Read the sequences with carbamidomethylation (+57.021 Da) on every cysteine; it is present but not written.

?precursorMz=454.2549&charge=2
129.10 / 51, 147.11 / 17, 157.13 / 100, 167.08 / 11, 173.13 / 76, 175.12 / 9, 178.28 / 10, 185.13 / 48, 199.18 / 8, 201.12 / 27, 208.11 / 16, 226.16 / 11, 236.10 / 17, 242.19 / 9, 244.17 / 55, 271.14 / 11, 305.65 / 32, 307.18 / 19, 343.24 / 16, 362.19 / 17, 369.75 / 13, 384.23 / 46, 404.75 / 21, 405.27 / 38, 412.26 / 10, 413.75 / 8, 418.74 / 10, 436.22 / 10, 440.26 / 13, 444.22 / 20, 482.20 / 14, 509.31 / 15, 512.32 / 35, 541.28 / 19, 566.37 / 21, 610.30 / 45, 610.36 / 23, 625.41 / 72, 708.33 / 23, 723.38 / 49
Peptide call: ALIKT[+79.9663]PGK (favoured, 65%); alternatively ALIKT[+79.9663]GPK (outside chance, 30%)
Identified fragments, taking the likeliest candidate:
147.11: y1
482.20: y4
610.30: y5
305.65: y5++
723.38: y6
362.19: y6++
418.74: y7++
185.13: b2
129.10: y1-H2O
384.23: y4-H3PO4
512.32: y5-H3PO4
625.41: y6-H3PO4
369.75: y7-H3PO4++
157.13: a2
405.27: parent-H3PO4++
242.19: int(IK)

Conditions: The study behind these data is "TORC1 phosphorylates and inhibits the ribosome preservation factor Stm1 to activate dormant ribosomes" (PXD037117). The study covers Saccharomyces cerevisiae and Homo sapiens. Acquisition was done on Orbitrap Fusion Lumos.